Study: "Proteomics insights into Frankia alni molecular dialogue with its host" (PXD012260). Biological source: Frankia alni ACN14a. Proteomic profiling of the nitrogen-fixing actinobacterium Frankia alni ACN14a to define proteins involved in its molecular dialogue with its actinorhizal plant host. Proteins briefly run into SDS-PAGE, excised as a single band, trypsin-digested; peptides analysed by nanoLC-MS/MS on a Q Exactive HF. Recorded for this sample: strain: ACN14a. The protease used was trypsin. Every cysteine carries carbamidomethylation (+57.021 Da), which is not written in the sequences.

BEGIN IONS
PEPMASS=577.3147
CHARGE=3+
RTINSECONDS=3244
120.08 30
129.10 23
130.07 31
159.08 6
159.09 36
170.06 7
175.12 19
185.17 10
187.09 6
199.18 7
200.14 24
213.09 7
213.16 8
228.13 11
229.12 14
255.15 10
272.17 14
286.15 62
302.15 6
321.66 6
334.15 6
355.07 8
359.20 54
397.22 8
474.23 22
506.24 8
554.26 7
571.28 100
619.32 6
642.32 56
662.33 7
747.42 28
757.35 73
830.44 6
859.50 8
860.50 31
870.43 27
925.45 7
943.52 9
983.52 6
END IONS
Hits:
1. IKATFWLLDAPDSPR (almost certain)
PTMs: none | Elemental formula: C81H124N20O22 | Precursor mass error: +1.4 ppm | Intensity explained: 79% | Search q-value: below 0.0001 | Precursor neutral mass: 1728.922 Da | Stretches of unproven order: I1-W6
Labelled peaks: 120.08 [Imm-F], 159.09 [Imm-W], 175.12 [y(1)], 200.14 [KA internal], 213.09 [PD internal], 229.12 [LD internal], 255.15 [y(2)-NH3], 272.17 [y(2)], 286.15 [y(5)^2], 321.66 [y(6)^2], 334.15 [FW internal], 359.20 [y(3)], 474.23 [y(4)], 506.24 [ATFW internal], 554.26 [y(5)-NH3], 571.28 [y(5)], 642.32 [y(6)], 747.42 [b(6)], 757.35 [y(7)], 860.50 [b(7)], 870.43 [y(8)], 983.52 [y(9)]